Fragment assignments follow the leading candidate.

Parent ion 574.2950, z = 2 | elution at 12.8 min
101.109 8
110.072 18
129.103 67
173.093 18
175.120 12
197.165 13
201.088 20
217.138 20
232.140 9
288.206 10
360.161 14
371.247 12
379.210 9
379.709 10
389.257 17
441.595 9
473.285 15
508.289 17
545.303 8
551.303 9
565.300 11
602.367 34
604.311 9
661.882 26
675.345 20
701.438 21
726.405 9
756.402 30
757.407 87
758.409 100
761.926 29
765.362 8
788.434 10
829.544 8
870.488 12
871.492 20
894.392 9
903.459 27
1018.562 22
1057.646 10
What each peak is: y1 at 175.120 | y2 at 232.140 | y5 at 604.311 | y6 at 675.345 | y7 at 788.434 | y8 at 903.459 | b3 at 360.161 | a2 at 217.138 | precursor-H2O++ at 565.300 | immonium K at 101.109
Leading candidate: MLDLAEKDGR
Certainty: 90%
Next best: none
Modifications: none
Molecular formula: C47H82N14O17S
Share of listed intensity explained: 17%
Bonds covered: 6 of 9
Protein match: MazG nucleotide pyrophosphohydrolase domain protein (DEACI_0533, A0A8S0W6J5)
Species: Acididesulfobacillus acetoxydans
Residues whose order the peaks leave open: M1-L2, E6-D8
Likely interfering peptide: AEAEHQVEKVGKELR, 3+, precursor 574.98. Ions: b2 at 201.088 | y2 at 288.206 | y5 at 602.367 | y6 at 701.438 | b7 at 765.362 | y9 at 1057.646

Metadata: The sample derives from Acididesulfobacillus acetoxydans. Sample details: strain: DSM 29876; material: cells; medium: anoxic basal medium with glycerol and yeast extract; time: mid-exponential phase; treatment: nitrate as electron acceptor (20 mM nitrate). The protein sample was treated with trypsin for digestion. Note that the data were acquired on Orbitrap Exploris 480 with HCD fragmentation.